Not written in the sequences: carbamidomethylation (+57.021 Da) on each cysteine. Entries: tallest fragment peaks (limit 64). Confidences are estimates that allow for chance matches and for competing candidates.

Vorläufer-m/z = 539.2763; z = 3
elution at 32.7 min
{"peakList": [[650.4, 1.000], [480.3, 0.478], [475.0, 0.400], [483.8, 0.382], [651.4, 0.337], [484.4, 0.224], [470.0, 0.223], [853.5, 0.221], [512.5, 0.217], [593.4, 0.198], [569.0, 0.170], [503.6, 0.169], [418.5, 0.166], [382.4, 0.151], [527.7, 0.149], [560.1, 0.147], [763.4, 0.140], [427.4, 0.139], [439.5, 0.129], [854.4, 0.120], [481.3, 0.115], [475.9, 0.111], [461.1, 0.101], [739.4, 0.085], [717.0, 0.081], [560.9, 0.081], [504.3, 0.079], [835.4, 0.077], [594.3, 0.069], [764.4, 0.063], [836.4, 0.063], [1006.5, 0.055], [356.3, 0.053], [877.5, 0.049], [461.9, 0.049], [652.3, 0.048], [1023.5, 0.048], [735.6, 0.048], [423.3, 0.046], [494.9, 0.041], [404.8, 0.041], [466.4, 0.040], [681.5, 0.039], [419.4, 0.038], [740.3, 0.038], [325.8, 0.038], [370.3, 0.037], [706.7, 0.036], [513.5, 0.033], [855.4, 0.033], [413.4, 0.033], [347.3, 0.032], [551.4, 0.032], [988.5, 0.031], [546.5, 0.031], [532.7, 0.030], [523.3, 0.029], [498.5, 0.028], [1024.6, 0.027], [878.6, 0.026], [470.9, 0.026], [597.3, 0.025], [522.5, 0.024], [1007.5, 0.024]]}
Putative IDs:
1. ELHDMLNIGLGFEK (confidence 0.99)
Cleavages seen: 6 of 13
From protein: TfoX/Sxy family DNA transformation protein (B2M23_09015, A0A0U3GBA3)
Protein positions: 9-22
Order not fixed by the main ion series: E1-L6, F12-K14
Identified fragments:
650.4	y6
480.3	y4
475.0	b8-H2O(2+)
483.8	b8(2+)
651.4	y6 M+1
853.5	b7
512.5	b9(2+)
593.4	y5
569.0	b10(2+)
382.4	y7(2+)
763.4	y7
427.4	b7(2+)
439.5	y8(2+)
854.4	b7 M+1
481.3	y4 M+1
739.4	b6
835.4	b7-H2O
594.3	y5 M+1
764.4	y7 M+1
1006.5	b9-NH3
877.5	y8
1023.5	b9
423.3	y3
740.3	b6 M+1
1024.6	b9 M+1
878.6	y8 M+1
597.3	b11(2+)
1007.5	b9-NH3 M+1

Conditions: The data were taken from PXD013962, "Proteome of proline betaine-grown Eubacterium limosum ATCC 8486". Organism of origin: Eubacterium limosum. The study asks which enzymes let the human gut acetogen Eubacterium limosum demethylate proline betaine to N-methyl proline. Cells grown on defined medium with proline betaine were profiled by proteomics, and the proteomes were compared with lactate-grown cells to find the proline betaine:tetrahydrofolate methyltransferase system. Sample conditions: strain: ATCC 8486; material: cells; medium: defined medium with 50 mM proline betaine; treatment: growth substrate proline betaine. Cleaved with trypsin. Recorded on Orbitrap Fusion. Fragments were measured at unit resolution, so match them within 0.5 m/z.